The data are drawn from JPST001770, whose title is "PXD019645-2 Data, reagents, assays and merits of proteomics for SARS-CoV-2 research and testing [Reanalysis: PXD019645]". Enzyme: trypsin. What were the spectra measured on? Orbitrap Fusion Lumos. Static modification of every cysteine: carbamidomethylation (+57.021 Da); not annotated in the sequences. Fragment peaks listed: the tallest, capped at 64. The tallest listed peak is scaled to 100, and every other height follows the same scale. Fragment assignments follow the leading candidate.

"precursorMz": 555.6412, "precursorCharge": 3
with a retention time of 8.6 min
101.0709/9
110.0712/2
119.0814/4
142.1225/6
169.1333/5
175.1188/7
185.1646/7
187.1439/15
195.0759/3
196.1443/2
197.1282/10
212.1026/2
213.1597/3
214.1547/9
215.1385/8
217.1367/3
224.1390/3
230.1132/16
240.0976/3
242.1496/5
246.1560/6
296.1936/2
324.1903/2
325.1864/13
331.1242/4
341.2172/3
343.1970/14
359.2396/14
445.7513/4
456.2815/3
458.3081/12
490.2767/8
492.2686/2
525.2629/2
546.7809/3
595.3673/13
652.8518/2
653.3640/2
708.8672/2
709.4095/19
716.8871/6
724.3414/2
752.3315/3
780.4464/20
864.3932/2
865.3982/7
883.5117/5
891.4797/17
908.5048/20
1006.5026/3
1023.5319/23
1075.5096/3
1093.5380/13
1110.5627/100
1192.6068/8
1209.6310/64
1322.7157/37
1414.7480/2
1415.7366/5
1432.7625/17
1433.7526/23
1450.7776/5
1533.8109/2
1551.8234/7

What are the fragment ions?
y1 +R at 175.1188, y2 +A at 246.1560, y3 +L at 359.2396, y4 +V at 458.3081, y5 +H at 595.3673, y6 +N at 709.4095, y7 +A at 780.4464, y8 +Q at 908.5048, y9 +D at 1023.5319, y10 +S at 1110.5627, y11 +V at 1209.6310, y12 +L at 1322.7157, y13 +Q at 1450.7776, y14 +T at 1551.8234, b2 +IT at 215.1385, b3 +Q at 343.1970, b4 +L at 456.2815, y8-NH3 at 891.4797, y9-NH3 at 1006.5026, y10-NH3 at 1093.5380, y10-H2O++ at 546.7809, y11-NH3 at 1192.6068, y12-H2O++ at 652.8518, y13-H2O at 1432.7625, y13-NH3 at 1433.7526, y13-H2O++ at 716.8871, y14-H2O at 1533.8109, b2-H2O at 197.1282, b3-H2O at 325.1864, a2 at 187.1439, int(LV-CO) at 185.1646, int(TQ-H2O) at 212.1026, int(LV) at 213.1597, int(QL-CO) at 214.1547, int(TQ) at 230.1132, int(QL) at 242.1496, int(SDQ) at 331.1242, int(QLV) at 341.2172, Q immonium at 101.0709, H immonium at 110.0712

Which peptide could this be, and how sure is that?
ITQLVSDQANHVLAR - high, 99%

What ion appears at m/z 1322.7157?
The annotation at m/z 1322.7157 is y12, which stands for the last 12 residues (LVSDQANHVLAR), charge 1+.

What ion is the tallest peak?
Ion y10 is the peak at m/z 1110.5627: the last 10 residues (SDQANHVLAR), charge 1+.